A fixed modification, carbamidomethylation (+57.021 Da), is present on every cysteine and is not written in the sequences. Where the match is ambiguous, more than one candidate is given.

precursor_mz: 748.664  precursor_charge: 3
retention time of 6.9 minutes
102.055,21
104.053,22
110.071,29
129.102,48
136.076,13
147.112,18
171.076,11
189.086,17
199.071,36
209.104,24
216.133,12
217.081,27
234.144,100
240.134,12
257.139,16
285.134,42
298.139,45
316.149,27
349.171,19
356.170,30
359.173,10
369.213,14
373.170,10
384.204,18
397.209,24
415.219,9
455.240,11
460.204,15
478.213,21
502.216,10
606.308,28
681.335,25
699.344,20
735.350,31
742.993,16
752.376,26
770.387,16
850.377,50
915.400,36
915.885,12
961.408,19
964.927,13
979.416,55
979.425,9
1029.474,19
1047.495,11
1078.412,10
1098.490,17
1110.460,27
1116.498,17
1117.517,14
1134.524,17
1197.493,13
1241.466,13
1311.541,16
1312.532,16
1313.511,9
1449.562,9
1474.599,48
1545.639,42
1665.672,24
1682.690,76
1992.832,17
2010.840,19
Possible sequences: {"ESVVFHAYGGSMEDEKEDSK": "secure, 99%"}
Elemental formula: C95H142N24O37S
Calculated monoisotopic mass: 2242.9688 Da
Share of listed intensity explained: 85%
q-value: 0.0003
Stretches of unproven order: E1-S2
Ion assignments:
102.055,21 "a1"
104.053,22 "imm(M)"
110.071,29 "imm(H)"
129.102,48 "y1-H2O"
136.076,13 "imm(Y)"
147.112,18 "y1"
171.076,11 "n/a"
189.086,17 "a2"
199.071,36 "b2-H2O"
209.104,24 "internal HA"
216.133,12 "y2-H2O"
217.081,27 "b2"
234.144,100 "y2"
240.134,12 "n/a"
257.139,16 "internal FH-CO"
285.134,42 "internal FH"
298.139,45 "b3-H2O"
316.149,27 "b3"
349.171,19 "y3"
356.170,30 "internal FHA"
359.173,10 "y6-H2O²⁺"
369.213,14 "n/a"
373.170,10 "internal DEK"
384.204,18 "internal VFH"
397.209,24 "b4-H2O"
415.219,9 "b4"
455.240,11 "internal VFHA"
460.204,15 "y4-H2O"
478.213,21 "y4"
502.216,10 "internal EDEK"
606.308,28 "y5"
681.335,25 "b6-H2O"
699.344,20 "b6"
735.350,31 "y6"
742.993,16 "precursor-NH3³⁺"
752.376,26 "b7-H2O"
770.387,16 "b7"
850.377,50 "y7"
915.400,36 "n/a"
915.885,12 "n/a"
961.408,19 "y8-H2O"
964.927,13 "y17²⁺"
979.416,55 "n/a"
979.425,9 "y8"
1029.474,19 "b10-H2O"
1047.495,11 "b10"
1078.412,10 "n/a"
1098.490,17 "n/a"
1110.460,27 "y9"
1116.498,17 "b11-H2O"
1117.517,14 "n/a"
1134.524,17 "b11"
1197.493,13 "y10"
1241.466,13 "n/a"
1311.541,16 "y12"
1312.532,16 "n/a"
1313.511,9 "n/a"
1449.562,9 "n/a"
1474.599,48 "y13"
1545.639,42 "y14"
1665.672,24 "y15-NH3"
1682.690,76 "y15"
1992.832,17 "b18-H2O"
2010.840,19 "b18"

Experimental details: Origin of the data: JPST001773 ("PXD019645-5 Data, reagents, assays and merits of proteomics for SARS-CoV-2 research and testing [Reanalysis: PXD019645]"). The peptides come from proteins digested with trypsin. Which instrument? Orbitrap Fusion Lumos.